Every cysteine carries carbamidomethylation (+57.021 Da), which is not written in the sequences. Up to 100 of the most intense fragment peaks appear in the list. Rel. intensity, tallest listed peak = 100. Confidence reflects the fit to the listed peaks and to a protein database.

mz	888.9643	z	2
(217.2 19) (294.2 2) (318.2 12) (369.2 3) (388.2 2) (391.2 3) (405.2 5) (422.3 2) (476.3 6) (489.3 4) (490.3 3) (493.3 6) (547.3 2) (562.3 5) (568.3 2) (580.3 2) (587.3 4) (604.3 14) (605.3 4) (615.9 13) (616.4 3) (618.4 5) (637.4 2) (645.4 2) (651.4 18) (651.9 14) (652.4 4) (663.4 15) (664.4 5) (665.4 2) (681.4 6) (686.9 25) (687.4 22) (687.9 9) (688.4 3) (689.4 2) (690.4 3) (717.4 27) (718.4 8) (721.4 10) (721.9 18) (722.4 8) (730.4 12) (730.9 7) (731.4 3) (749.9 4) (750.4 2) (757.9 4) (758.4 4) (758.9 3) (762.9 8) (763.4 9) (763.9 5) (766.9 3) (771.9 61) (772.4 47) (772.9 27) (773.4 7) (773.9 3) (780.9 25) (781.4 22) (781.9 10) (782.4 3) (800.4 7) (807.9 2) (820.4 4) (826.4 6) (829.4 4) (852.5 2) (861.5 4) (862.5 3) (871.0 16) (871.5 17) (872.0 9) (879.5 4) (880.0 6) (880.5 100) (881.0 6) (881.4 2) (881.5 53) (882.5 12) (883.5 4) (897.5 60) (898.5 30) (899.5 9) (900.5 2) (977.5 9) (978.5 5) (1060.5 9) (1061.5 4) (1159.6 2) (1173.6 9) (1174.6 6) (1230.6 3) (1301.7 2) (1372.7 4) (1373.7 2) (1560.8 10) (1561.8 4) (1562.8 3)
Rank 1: FSRVQVYPPVGAASTPT
Confidence: firm
Mods: none
Chemical formula: C81H125N21O24
Precursor error: -3.7 ppm
Bonds covered: 13 of 16
Protein: S-arrestin (SAG, P10523)
Protein positions: 89-105
Protein's organism: Homo sapiens
Measured neutral mass: 1775.914 Da
Peptide ends: one end was not made by the enzyme
Order taken from the database: F1-S2, P9-V10, P16-T17
Fragment annotation: y2 or b2-H2O at 217.2 | y3 at 318.2 | y4-NH3 at 388.2 | b3 at 391.2 | y4 at 405.2 | y5 at 476.3 | b4 at 490.3 | y6 at 547.3 | y7 at 604.3 | y7+i at 605.3 | b11²⁺ at 615.9 | b5 at 618.4 | b12²⁺ at 651.4 | b13²⁺ at 686.9 | b6 at 717.4 | b6+i at 718.4 | b14²⁺ at 730.4 | y15²⁺ at 771.9 | b15²⁺ at 780.9 | y9 at 800.4 | a7 at 852.5 | y10-H2O at 879.5 | parent-H2O²⁺ at 880.0 | y10 at 897.5 | y10+i at 898.5 | b8 at 977.5 | b8+i at 978.5 | y11 at 1060.5 | y11+i at 1061.5 | y12 at 1159.6 | b10 at 1173.6 | b10+i at 1174.6 | b11 at 1230.6 | b12 at 1301.7 | b13 at 1372.7 | b13+i at 1373.7 | b15 at 1560.8 | b15+i at 1561.8

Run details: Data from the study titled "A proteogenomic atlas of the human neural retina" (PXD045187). The sample derives from Homo sapiens. Recorded for this sample: material: neural retina; clinical group: healthy (no visual impairment). Proteolytic enzyme: chymotrypsin. What were the spectra measured on? timsTOF Pro 2. Fragments were measured at unit resolution, so match them within 0.5 m/z.